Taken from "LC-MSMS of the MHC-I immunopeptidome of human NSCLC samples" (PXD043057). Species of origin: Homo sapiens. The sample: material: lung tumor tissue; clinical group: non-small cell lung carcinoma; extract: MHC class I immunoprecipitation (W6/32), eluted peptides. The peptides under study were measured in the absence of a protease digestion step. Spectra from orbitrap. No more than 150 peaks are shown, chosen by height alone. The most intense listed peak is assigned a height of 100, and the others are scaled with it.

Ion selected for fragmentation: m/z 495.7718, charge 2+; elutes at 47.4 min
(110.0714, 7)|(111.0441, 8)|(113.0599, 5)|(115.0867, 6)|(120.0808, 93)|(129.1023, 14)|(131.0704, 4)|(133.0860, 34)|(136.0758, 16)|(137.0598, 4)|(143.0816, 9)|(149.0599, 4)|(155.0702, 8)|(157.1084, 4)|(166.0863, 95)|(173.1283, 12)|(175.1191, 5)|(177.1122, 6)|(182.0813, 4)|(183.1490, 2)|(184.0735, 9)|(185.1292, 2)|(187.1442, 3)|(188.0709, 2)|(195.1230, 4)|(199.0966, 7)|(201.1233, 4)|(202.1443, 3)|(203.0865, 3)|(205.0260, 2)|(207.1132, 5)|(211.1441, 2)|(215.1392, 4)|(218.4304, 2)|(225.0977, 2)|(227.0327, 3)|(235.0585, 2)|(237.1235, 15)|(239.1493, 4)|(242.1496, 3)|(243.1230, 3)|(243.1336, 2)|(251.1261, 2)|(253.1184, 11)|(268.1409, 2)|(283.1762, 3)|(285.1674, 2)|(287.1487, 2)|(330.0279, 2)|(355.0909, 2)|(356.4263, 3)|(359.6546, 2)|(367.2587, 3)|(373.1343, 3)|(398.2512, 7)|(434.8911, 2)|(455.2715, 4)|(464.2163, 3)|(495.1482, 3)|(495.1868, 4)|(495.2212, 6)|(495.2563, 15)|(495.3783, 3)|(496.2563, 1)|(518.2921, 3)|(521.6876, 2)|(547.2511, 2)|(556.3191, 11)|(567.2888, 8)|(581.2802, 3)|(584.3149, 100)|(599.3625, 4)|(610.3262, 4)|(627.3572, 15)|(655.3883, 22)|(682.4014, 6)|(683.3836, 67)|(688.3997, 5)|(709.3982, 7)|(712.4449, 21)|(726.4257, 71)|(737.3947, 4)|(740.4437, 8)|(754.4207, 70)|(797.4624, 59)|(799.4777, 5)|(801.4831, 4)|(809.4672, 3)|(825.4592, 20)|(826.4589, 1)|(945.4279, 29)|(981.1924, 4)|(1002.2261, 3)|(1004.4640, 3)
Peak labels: y1 (166.0863) | y2 (237.1235) | b2 (285.1674) | b3 (398.2512) | b4 (455.2715) | b5 (584.3149) | b6 (683.3836) | b7 (754.4207) | b8 (825.4592) | b2-NH3 (268.1409) | b5-NH3 (567.2888) | b7-NH3 (737.3947) | a5 (556.3191) | a6 (655.3883) | a7 (726.4257) | a8 (797.4624) | int. AA-CO (115.0867) | int. AA (143.0816) | int. QL (242.1496) | Imm-F (120.0808) | b8 iso1 (826.4589)
Hits:
1. RQLGEVAAF - very high, 99%
Molecular formula: C44H71N13O13
Precursor mass error: -0.4 ppm
Intensity explained: 62%
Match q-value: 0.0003
Order not fixed by the main ion series: R1-Q2